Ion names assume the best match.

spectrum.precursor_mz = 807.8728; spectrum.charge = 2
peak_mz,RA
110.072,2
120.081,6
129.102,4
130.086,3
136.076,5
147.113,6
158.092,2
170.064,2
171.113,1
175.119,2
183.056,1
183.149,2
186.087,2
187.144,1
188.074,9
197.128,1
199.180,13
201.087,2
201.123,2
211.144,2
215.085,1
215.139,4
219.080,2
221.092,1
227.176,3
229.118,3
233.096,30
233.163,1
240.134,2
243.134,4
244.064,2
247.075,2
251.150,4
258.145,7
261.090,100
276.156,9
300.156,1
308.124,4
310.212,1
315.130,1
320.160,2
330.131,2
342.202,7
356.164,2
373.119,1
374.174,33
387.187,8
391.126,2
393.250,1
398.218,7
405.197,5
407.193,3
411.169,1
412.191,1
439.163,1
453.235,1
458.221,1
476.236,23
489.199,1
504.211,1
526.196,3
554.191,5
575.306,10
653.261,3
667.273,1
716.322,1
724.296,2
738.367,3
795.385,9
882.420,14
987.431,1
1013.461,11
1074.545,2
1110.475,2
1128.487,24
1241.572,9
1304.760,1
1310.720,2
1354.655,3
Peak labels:
147.113 → y1
276.156 → y2
405.197 → y3
476.236 → y4
575.306 → y5
738.367 → y6
795.385 → y7
882.420 → y8
1013.461 → y9
1128.487 → y10
1241.572 → y11
1354.655 → y12
261.090 → b2
374.174 → b3
129.102 → y1-H2O
130.086 → y1-NH3
258.145 → y2-H2O
387.187 → y3-H2O
458.221 → y4-H2O
1110.475 → y10-H2O
356.164 → b3-H2O
233.096 → a2
171.113 → int. VA
199.180 → int. LI-CO
201.087 → int. AE
201.123 → int. ID-CO
215.139 → int. EL-CO
219.080 → int. MS
221.092 → int. GY
227.176 → int. LI
229.118 → int. ID
243.134 → int. EL
247.075 → int. DM
300.156 → int. VAE
308.124 → int. SGY
320.160 → int. GYV
330.131 → int. AEE
342.202 → int. LID
391.126 → int. DMSG
407.193 → int. SGYV
439.163 → int. MSGY
136.076 → immonium Y
Call: MELIDMSGYVAEEK (very high, 99%)
Modifications: none | Chemical formula: C69H111N15O25S2 | Monoisotopic mass: 1613.7317 Da | Share of listed intensity explained: 82% | Backbone bonds with an ion: 12 of 13 | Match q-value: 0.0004 | Stretches of unproven order: M1-E2

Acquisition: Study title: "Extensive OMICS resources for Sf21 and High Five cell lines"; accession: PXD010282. Species listed for the study: Spodoptera frugiperda and Trichoplusia ni. Sample details: strain: Sf21; material: cells; extract: tryptic peptides, high pH reversed-phase prefractionated; method: MaxQuant Andromeda peak list, HCD FTMS. Digestion protease: trypsin. The software merged each recognised isotope cluster into one peak at charge 1.